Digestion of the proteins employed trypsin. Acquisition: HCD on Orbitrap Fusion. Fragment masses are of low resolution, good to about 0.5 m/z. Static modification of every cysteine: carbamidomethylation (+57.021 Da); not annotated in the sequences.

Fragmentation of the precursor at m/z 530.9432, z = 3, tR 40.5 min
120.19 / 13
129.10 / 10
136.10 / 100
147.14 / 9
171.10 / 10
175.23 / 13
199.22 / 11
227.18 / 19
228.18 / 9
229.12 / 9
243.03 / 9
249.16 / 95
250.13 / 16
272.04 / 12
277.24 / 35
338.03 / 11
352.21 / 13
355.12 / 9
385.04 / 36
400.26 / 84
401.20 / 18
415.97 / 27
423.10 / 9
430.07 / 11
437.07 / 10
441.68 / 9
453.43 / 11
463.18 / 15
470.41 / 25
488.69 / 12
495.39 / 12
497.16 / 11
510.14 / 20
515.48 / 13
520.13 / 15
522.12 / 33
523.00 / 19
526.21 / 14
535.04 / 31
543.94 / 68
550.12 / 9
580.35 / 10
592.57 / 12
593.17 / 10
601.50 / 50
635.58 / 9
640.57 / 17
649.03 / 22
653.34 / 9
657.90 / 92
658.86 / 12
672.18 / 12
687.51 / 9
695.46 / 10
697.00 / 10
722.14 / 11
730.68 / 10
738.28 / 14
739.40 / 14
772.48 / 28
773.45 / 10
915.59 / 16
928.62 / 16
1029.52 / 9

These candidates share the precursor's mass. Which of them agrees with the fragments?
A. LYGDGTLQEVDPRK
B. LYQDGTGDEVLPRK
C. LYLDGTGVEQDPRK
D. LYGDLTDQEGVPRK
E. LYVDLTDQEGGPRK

The peptide is LYLDGTGVEQDPRK (C).

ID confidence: high, 99%
Peak annotations:
mz,ion
129.10,y1-H2O
136.10,immonium Y
147.14,y1
249.16,a2
277.24,b2
400.26,y3
401.20,y3 13C
515.48,y4 or y9++
535.04,y10-H2O++
543.94,y10++
601.50,y11++
657.90,y12++
772.48,y6
773.45,y6 13C
928.62,y8
1029.52,y9